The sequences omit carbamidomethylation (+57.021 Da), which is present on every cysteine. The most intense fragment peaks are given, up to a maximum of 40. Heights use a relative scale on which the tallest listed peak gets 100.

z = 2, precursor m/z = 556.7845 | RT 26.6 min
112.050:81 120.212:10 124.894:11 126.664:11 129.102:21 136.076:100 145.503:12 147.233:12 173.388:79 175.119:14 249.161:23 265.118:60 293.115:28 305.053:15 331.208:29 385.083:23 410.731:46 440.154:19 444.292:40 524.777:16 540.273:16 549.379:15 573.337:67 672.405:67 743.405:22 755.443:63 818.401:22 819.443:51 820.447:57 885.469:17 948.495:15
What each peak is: no ion series assigned
Proposed peptide: not identified

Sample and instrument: Sampled organism(s): Ferrimicrobium acidiphilum DSM 19497. Sample details: run type: fraction series; strain: DSM 19497; material: cells; fraction: basic reverse phase fraction 07. Peptides were produced with trypsin as the protease. MS2 spectra: HCD, acquired on Orbitrap Fusion.